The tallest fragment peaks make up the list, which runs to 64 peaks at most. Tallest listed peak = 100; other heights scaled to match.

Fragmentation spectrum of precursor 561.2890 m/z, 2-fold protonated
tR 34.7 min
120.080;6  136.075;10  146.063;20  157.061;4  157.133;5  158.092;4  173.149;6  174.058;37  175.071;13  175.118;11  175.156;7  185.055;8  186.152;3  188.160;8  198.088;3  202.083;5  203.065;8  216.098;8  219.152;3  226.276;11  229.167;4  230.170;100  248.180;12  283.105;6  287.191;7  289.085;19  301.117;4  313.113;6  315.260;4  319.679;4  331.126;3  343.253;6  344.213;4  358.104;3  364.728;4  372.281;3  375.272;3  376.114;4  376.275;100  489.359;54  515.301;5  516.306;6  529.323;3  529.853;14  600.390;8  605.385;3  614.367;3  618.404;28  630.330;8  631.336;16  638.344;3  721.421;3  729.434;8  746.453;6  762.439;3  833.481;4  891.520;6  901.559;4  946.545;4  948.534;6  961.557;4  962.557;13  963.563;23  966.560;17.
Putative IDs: {"(ac)-MDSQELK(tmt)": 0.99}
PTMs: acetylation on the N-terminus and a TMT 6/10/11-plex tag on K7
Theoretical neutral mass: 1120.5637 Da
Protein: Tetratricopeptide repeat protein 21B (TTC21B, Q7Z4L5)
Protein positions: 1-7
Protein's organism: Homo sapiens
Peak labels: [(376.275, "y1"), (230.170, "whole tag"), (489.359, "y2"), (174.058, "b1"), (618.404, "y3"), (146.063, "a1"), (289.085, "b2"), (175.071, "int(DS-CO)"), (729.434, "y4-NH3"), (203.065, "int(DS)"), (185.055, "int(DS-H2O)"), (600.390, "y3-H2O"), (216.098, "int(SQ)"), (746.453, "y4"), (313.113, "int(DSQ-H2O)"), (948.534, "y6"), (376.114, "b3"), (833.481, "y5"), (364.728, "y4-H2O++"), (198.088, "int(SQ-H2O)"), (331.126, "int(DSQ)"), (358.104, "b3-H2O")]

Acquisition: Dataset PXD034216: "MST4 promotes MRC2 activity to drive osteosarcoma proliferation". Organism(s): Homo sapiens. The sample: strain: SaOS-2; material: osteosarcoma cells; tmt mix: MST4 overexpression and empty vector control, three replicates each. Proteins were cut into peptides with trypsin. Fragmentation was carried out by HCD, with Orbitrap Fusion as the instrument.